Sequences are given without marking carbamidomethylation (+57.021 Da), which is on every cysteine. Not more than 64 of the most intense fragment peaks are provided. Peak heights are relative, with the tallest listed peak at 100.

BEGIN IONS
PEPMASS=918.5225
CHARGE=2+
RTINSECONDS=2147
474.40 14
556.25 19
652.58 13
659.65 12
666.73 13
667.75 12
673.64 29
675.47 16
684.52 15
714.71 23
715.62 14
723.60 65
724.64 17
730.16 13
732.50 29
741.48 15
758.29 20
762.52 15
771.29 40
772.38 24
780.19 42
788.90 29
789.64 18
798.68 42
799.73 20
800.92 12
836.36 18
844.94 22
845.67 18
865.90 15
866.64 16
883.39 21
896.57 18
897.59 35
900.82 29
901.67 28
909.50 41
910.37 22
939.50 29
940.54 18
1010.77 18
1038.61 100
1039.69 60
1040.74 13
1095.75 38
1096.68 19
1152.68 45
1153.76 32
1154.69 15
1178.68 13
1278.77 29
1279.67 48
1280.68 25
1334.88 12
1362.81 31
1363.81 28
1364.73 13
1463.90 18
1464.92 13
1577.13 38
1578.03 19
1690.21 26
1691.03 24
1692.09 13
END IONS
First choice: LFSRGNTYVGGPITLIK, probability 99%
Formula: C85H138N22O23 | Calculated mass: 1835.0305 Da | Mass error: -0.0 ppm | Share of listed intensity explained: 51% | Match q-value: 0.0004 | Organism: Bacillus subtilis | Observed mass: 1835.030 Da | Residues whose order the peaks leave open: L1-N6, T7-Y8, P12-I13
Peak assignments: 474.40: y4 | 684.52: y6 | 741.48: y7 | 798.68: y8 | 897.59: y9 | 675.47: b6 | 939.50: b8 | 1038.61: b9 | 1095.75: b10 | 1152.68: b11 | 1362.81: b13 | 1463.90: b14 | 1577.13: b15 | 1690.21: b16 | 845.67: b16++ | 723.60: y7-H2O or b14-H2O++ | 909.50: precursor-H2O++ | 799.73: y8 iso1 | 940.54: b8 iso1 | 1039.69: b9 iso1 | 1096.68: b10 iso1 | 1153.76: b11 iso1 | 1363.81: b13 iso1 | 1464.92: b14 iso1 | 1578.03: b15 iso1 | 1691.03: b16 iso1

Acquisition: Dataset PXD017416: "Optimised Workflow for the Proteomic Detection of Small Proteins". organism=Bacillus subtilis subsp. subtilis str. 168. The sample: strain: 168 trp+; material: cells (intracellular proteins); extract: Lys-C digest; method: LTQ Orbitrap Elite, CID. Fragmentation: CID. Fragment m/z values are accurate only to about 0.5.